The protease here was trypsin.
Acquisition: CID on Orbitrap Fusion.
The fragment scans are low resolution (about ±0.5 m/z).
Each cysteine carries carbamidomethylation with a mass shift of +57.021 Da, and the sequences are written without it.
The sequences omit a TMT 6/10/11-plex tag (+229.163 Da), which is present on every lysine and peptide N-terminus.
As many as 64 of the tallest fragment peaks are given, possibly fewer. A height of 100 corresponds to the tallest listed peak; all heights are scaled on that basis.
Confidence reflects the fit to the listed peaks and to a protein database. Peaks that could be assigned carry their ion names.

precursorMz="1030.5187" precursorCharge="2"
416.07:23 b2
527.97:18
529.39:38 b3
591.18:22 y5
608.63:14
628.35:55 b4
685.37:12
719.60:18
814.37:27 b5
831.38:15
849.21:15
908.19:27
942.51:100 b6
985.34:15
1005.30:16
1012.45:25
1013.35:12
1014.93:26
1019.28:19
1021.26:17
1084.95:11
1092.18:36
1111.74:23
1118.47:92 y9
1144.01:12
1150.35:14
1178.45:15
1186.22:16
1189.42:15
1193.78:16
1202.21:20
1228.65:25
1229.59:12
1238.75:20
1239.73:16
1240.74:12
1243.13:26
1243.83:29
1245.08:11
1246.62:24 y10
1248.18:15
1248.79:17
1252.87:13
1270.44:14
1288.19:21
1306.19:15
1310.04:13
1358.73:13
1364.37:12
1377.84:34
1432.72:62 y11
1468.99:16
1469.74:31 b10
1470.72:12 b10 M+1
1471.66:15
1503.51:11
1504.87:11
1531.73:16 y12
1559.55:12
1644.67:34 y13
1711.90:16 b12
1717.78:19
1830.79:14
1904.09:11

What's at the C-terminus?
Arginine, R.

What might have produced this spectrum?
ADLVWQPWEDLESSR (confidence 99%)

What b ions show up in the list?
b2, b3, b4, b5, b6, b10 and b12.